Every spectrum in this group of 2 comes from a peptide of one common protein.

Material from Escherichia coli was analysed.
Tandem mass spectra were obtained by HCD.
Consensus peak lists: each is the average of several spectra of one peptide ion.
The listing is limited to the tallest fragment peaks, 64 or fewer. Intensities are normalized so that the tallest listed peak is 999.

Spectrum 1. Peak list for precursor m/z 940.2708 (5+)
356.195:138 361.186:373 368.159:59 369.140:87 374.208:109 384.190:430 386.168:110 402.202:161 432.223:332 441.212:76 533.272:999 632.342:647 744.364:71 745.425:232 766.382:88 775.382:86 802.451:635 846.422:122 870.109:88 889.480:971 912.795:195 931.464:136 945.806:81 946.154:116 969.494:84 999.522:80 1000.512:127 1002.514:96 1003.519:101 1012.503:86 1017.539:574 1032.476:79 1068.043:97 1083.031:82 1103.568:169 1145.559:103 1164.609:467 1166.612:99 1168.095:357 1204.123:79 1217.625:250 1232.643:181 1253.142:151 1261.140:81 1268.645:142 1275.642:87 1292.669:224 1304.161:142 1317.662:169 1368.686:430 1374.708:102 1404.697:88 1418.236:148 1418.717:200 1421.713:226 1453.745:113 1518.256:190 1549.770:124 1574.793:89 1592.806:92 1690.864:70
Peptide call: SGASVGIDDMVIPEKKHEIISEAEAEVAEIQEQFQSGLVTAGER - almost certain, 99%
Annotated peaks:
y_3	361.186
int QEQ-H2O	368.159
a_5	374.208
b_5-H2O	384.190
int QEQ	386.168
b_5	402.202
y_4	432.223
b_6-H2O	441.212
y_5	533.272
y_6	632.342
y_7	745.425
y_14-H2O++	766.382
y_8	802.451
y_9	889.480
b_26+++	912.795
b_28+++	969.494
y_10-H2O	999.522
y_10-NH3	1000.512
b_29+++	1012.503
y_10	1017.539
b_11	1032.476
b_12	1145.559
y_11	1164.609
b_23++	1204.123
b_24++	1268.645
y_12-NH3	1275.642
y_12	1292.669
b_25++	1304.161
b_26++	1368.686
y_13-NH3	1404.697
y_13	1421.713
b_28++	1453.745
b_29++	1518.256
y_14	1549.770
b_30++	1574.793

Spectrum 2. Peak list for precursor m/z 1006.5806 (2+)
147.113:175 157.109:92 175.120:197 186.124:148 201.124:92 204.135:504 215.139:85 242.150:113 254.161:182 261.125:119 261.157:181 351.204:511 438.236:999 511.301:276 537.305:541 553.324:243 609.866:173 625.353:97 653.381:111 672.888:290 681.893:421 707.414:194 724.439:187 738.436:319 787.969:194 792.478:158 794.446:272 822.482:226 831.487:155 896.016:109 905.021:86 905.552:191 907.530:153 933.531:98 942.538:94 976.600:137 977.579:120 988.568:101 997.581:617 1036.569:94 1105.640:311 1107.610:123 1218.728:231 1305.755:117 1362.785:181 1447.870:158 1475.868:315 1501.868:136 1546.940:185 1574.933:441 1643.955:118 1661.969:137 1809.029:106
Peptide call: RPKEPAILAEISGIVSFGK - almost certain, 99%
Annotated peaks:
y_1	147.113
y_2-H2O	186.124
int IS	201.124
y_2	204.135
b_2	254.161
y_3	351.204
y_4	438.236
b_4	511.301
y_5	537.305
b_10++	553.324
b_11++	609.866
b_12++	653.381
b_13-H2O++	672.888
b_13++	681.893
y_7	707.414
b_14++	738.436
b_15++	787.969
b_7	792.478
y_8	794.446
b_16-H2O++	822.482
b_16++	831.487
b_17-H2O++	896.016
b_17++	905.021
b_8	905.552
y_9	907.530
b_18++	933.531
b_9	976.600
precursor-H2O++	997.581
y_10	1036.569
b_10	1105.640
y_11	1107.610
b_11	1218.728
b_12	1305.755
b_13	1362.785
a_14	1447.870
b_14	1475.868
y_15	1501.868
a_15	1546.940
b_15	1574.933
b_16-H2O	1643.955
b_16	1661.969
b_17	1809.029

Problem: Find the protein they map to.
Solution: DNA-directed RNA polymerase subunit beta' (rpoC, P0A8T7).

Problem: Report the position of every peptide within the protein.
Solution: SGASVGIDDMVIPEKKHEIISEAEAEVAEIQEQFQSGLVTAGER (635-678), RPKEPAILAEISGIVSFGK (1149-1167).

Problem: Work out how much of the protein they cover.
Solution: The covered part amounts to 63 of 1407 residues (4%).